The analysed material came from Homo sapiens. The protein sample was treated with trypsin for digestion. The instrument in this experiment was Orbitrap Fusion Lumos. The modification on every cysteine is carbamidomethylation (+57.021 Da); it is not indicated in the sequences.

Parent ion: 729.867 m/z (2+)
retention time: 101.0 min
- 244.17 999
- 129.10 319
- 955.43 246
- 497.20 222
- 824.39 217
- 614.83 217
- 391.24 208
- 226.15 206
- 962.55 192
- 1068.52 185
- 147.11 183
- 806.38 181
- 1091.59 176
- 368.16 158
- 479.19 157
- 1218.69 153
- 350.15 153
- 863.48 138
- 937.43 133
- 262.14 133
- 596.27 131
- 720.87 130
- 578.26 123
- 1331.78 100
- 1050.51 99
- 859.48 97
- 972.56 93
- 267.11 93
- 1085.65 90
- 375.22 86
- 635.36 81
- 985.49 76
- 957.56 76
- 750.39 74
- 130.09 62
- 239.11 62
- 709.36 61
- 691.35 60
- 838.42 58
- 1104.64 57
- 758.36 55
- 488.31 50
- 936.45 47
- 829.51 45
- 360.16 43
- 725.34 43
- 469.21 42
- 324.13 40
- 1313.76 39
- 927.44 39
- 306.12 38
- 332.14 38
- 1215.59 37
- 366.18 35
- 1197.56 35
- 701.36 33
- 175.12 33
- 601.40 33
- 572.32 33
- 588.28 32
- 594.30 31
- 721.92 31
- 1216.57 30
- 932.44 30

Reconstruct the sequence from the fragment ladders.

Precursor: m/z 729.867; charge: 2+; neutral mass: 1457.719 Da.

y ladder as read from the C-terminus, with water plus a proton (19.018) as the base:
y1 147.11: +128.09 = K
y2 244.17: +97.06 = P
y3 391.24: +147.07 = F
y5 635.36: +244.12 = a gap that fits F + P, or L/I + M (order open)
y6 750.39: +115.03 = D
y7 863.48: +113.09 = L/I
y8 962.55: +99.07 = V
y9 1091.59: +129.04 = E
From: last y ion; to: whole peptide (MH+); difference: 367.14 = a gap, not read here

In the b series, reading runs from the N-terminus and begins at a proton (1.007):
b ion 368.16: +367.15 = a gap, not read here
b ion 497.20: +129.04 = E
b ion 596.27: +99.07 = V
b ion 709.36: +113.09 = L/I
b ion 824.39: +115.03 = D
b ion 955.43: +131.04 = M
b ion 1068.52: +113.09 = L/I
b ion 1215.59: +147.07 = F
The last b ion falls 225.13 short of MH+ minus water, which corresponds to a gap that fits P + Q (order open)

These singly charged ions give only part of the sequence: [367.15]EVLDMLFPK. Read L as L or I.

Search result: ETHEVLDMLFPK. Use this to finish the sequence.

ETH accounts for the 367.15 gap (calc. 367.149).
Whole peptide: calculated 1457.722 Da, measured 1457.719.

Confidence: very high, 99%
Matched peaks:
ion	m/z
y1-H2O	129.10
y1-NH3	130.09
y1	147.11
y2-H2O	226.15
internal TH	239.11
y2	244.17
internal HE	267.11
b3-H2O	350.15
internal LDM	360.16
b3	368.16
y3	391.24
b8-H2O++	469.21
b4-H2O	479.19
b4	497.20
b5-H2O	578.26
b5	596.27
y10++	614.83
y5	635.36
b6-H2O	691.35
b6	709.36
p-H2O++	720.87
y6	750.39
b7-H2O	806.38
b7	824.39
y7	863.48
b8-H2O	937.43
b8	955.43
y8	962.55
b9-H2O	1050.51
b9	1068.52
y9	1091.59
b10-H2O	1197.56
b10	1215.59